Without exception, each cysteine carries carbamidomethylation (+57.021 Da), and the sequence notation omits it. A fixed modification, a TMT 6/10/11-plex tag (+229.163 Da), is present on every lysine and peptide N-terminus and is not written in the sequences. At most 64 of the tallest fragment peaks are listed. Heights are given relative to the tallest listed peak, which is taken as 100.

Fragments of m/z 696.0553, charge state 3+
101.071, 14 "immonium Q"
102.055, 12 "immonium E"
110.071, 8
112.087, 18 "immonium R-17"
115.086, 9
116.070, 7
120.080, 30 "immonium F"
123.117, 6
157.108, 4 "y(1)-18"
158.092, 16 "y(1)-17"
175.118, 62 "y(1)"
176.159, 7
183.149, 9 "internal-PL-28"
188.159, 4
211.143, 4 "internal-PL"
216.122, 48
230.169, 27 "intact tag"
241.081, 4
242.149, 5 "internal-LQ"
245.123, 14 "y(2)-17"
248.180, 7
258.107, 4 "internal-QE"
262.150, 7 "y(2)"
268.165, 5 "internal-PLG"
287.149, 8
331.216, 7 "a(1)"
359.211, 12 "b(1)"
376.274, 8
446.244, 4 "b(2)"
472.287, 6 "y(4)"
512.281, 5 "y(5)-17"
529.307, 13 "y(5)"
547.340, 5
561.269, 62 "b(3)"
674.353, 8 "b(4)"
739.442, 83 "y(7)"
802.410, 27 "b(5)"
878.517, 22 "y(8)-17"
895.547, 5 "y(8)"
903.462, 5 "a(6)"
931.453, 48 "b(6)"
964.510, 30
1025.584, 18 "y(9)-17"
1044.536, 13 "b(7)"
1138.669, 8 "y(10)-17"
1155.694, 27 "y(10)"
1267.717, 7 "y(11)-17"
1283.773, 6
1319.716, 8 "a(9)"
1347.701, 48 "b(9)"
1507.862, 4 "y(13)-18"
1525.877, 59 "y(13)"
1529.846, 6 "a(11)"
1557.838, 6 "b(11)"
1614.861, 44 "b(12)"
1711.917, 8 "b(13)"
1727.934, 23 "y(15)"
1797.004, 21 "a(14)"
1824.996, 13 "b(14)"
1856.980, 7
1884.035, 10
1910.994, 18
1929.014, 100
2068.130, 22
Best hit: ESDLQELFRPLGPISR
Estimated confidence: 0.99
Modifications: only the fixed ones
Elemental formula: C90[13C]4H153N24[15N]O28
Monoisotopic mass: 2085.1421 Da
Precursor error: +0.9 ppm
Protein: Eukaryotic translation initiation factor 3 subunit G (v1g171563, A7SKE9)
Protein positions: 225-240
Taxon: Nematostella vectensis

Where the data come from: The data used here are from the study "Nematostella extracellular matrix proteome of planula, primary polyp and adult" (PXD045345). Organism(s): Nematostella vectensis. Sample conditions: material: decellularized mesoglea (extracellular matrix). The sample was digested using trypsin. The instrument was Q Exactive.